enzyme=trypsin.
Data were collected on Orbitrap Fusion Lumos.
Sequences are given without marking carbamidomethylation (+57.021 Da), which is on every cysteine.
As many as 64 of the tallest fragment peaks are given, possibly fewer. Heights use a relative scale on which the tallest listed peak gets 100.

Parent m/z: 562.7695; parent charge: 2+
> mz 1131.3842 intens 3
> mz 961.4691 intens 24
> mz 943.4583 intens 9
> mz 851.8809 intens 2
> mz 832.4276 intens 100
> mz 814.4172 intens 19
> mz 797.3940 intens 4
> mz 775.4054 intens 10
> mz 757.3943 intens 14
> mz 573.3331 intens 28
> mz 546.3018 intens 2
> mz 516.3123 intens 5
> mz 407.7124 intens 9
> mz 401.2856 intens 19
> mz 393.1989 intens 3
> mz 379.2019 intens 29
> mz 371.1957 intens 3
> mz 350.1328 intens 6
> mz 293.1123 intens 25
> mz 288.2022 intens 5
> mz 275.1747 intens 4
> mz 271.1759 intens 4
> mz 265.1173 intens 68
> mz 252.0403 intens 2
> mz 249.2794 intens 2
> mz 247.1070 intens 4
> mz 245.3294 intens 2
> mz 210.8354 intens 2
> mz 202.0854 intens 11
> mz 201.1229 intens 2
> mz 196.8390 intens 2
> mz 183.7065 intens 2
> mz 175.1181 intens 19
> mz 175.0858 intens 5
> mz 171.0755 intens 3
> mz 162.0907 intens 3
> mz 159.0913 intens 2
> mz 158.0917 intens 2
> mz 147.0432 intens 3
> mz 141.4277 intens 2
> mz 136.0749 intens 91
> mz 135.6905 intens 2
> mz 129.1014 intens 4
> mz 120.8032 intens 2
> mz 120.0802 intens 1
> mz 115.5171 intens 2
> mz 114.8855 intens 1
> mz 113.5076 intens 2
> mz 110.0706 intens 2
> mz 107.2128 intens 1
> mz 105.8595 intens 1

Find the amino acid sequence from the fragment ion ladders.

The 2+ precursor at m/z 562.7695 corresponds to a neutral mass of 1123.524 Da.

For the y series, read from the C-terminus and start from water plus a proton (19.018):
y1 175.1181: +156.1003 = R
y2 288.2022: +113.0841 = L/I
y3 401.2856: +113.0834 = L/I
y4 516.3123: +115.0267 = D
y5 573.3331: +57.0208 = G
y? 775.4054: +202.0723 = perhaps A + M, or D + S (order unknown)
y? 832.4276: +57.0222 = G
y? 961.4691: +129.0415 = E
The gap from the last y ion to the whole peptide (MH+) is 163.06, which corresponds to Y

Series: b; read from: N-terminus; start: a proton (1.007):
b2 293.1123: +292.1050 = perhaps E + Y (order unknown)
b3 350.1328: +57.0205 = G

From these steps alone: YEG<202.0723>GDLLR. Mass does not tell L from I, so L stands for either.

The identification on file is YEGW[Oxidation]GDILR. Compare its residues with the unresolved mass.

W[Oxidation] accounts for the 202.0723 gap (calc. 202.074).
Total: 1123.530 Da calculated, 1123.524 Da from the precursor.

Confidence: fairly confident, 90%
Fragment ions: 175.1181 is y1 | 288.2022 is y2 | 401.2856 is y3 | 516.3123 is y4 | 573.3331 is y5 | 775.4054 is y6 | 832.4276 is y7 | 961.4691 is y8 | 293.1123 is b2 | 350.1328 is b3 | 158.0917 is y1-NH3 | 271.1759 is y2-NH3 | 757.3943 is y6-H2O | 379.2019 is y6-H2O++ | 814.4172 is y7-H2O | 407.7124 is y7-H2O++ | 943.4583 is y8-H2O | 265.1173 is a2 | 136.0749 is imm Y | 159.0913 is imm W